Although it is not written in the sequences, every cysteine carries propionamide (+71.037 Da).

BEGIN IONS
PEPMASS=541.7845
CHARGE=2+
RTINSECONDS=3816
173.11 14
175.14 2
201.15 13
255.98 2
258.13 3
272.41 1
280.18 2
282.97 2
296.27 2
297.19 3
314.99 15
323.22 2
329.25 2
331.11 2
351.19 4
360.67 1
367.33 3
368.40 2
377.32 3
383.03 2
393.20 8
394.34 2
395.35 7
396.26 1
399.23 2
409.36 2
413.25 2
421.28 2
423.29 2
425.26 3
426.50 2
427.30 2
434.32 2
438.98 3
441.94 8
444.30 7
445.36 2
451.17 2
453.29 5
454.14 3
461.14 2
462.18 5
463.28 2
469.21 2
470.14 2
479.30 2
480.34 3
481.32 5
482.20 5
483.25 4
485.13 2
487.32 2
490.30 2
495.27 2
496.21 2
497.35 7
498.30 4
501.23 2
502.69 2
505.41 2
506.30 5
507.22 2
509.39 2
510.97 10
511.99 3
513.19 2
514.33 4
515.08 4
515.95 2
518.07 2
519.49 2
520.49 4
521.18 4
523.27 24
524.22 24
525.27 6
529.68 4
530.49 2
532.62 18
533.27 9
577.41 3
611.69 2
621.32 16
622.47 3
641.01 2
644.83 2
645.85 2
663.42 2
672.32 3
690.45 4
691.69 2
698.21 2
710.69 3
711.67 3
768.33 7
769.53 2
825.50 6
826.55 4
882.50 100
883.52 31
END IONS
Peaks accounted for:
393.20	y3
506.30	y4
621.32	y5
768.33	y6
825.50	y7
882.50	y8
201.15	b2
258.13	b3
314.99	b4
462.18	b5
690.45	b7
297.19	b4-H2O
444.30	b5-H2O
672.32	b7-H2O
173.11	a2
532.62	precursor-H2O 2+
394.34	y3 iso1
445.36	b5-H2O iso1
463.28	b5 iso1
507.22	y4 iso1
622.47	y5 iso1
883.52	y8 iso1
Hits:
* SIGGFDIFAR (prob. 99%)
PTMs: none
Chemical formula: C50H75N13O14
Precursor error: -1.1 ppm
Explained intensity: 50%
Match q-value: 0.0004
Neutral mass: 1081.554 Da
Residues whose order the peaks leave open: S1-I2, F8-R10

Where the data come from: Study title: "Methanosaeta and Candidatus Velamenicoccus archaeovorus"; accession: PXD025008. Experimental condition: run type: fraction series; organism: Methanosaeta and Candidatus Velamenicoccus archaeovorus (enrichment culture); material: cells; medium: methanogenic medium with limonene as carbon source; fraction: gel slice 01. Enzyme used for proteolysis: trypsin. Note that the data were acquired on LTQ Orbitrap Velos with CID fragmentation. Fragments were measured at unit resolution, so match them within 0.5 m/z.